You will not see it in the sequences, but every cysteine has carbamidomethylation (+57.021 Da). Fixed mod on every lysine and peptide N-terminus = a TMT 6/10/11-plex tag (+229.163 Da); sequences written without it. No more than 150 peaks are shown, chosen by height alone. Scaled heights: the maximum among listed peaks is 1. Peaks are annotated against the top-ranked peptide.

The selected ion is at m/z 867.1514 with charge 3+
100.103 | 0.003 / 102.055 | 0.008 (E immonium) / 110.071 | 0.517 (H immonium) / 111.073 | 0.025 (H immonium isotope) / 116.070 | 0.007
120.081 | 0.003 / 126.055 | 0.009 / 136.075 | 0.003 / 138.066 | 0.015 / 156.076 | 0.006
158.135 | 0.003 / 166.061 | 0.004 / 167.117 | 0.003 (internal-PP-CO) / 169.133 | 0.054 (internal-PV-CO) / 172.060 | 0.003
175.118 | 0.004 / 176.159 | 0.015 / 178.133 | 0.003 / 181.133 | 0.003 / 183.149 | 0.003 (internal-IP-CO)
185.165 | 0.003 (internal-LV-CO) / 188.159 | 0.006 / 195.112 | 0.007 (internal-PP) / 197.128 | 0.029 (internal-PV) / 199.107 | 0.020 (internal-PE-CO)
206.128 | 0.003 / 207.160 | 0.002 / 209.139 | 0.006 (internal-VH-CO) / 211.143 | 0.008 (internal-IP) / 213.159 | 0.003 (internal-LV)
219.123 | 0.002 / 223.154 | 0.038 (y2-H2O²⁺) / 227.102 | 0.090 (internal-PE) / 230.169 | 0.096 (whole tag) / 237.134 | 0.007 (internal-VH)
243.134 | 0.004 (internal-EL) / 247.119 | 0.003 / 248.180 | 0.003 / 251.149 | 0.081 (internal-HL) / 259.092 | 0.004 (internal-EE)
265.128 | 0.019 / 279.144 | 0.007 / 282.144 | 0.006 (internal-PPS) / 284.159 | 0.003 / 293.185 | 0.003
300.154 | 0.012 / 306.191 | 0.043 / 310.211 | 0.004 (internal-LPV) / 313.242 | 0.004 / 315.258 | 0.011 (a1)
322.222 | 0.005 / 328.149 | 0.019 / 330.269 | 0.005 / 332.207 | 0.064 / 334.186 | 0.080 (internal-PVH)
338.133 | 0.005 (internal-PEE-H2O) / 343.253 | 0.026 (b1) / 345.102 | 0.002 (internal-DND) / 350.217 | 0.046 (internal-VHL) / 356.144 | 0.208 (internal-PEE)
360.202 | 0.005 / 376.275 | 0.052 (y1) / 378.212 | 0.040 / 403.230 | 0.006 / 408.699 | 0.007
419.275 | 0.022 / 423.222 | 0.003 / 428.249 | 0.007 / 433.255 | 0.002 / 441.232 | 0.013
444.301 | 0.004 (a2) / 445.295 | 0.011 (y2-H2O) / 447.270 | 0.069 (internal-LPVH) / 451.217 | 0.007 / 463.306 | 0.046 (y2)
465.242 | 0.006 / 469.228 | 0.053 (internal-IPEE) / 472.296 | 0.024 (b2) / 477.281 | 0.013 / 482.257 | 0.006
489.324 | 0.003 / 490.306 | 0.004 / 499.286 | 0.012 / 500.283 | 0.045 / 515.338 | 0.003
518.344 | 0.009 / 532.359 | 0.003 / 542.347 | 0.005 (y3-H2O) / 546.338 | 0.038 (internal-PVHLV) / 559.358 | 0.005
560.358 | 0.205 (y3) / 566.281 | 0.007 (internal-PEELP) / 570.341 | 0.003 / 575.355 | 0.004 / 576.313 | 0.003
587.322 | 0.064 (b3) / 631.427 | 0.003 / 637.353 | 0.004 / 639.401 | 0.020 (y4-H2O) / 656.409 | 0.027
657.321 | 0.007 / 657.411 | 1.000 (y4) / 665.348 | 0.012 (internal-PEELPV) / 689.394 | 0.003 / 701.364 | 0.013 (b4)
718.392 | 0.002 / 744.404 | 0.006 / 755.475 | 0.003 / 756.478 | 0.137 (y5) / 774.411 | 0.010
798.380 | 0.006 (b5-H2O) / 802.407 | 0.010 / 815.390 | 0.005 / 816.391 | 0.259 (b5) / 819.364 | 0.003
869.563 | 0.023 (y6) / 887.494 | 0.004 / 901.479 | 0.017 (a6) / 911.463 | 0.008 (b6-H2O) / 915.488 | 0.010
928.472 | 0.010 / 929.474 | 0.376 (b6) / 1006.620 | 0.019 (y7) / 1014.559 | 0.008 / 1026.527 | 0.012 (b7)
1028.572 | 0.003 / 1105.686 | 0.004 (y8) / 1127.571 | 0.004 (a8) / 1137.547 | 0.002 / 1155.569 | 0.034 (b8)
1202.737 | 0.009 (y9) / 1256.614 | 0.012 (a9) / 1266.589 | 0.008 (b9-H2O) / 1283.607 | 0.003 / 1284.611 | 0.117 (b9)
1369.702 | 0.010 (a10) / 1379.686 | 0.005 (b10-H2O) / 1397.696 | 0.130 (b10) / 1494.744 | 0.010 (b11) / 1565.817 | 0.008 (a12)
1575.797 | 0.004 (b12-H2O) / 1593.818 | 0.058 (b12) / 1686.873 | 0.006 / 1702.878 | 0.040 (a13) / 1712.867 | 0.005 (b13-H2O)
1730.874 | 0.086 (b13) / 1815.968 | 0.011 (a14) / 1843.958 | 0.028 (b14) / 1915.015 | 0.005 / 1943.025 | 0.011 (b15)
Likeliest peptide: LEDNDIPEELPVHLVPPSK [firm, 99%]
Modifications: only the fixed ones
Formula: C112[13C]8H193N25[15N]2O36
Error: +0.5 ppm
Cleavages seen: 18 of 18
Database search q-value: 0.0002
Order not shown by the fragments: none

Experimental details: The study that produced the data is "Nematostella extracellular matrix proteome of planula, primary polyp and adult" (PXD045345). Species sampled: Nematostella vectensis. The sample: material: decellularized mesoglea (extracellular matrix). The peptides result from digestion with trypsin. Spectra from Q Exactive.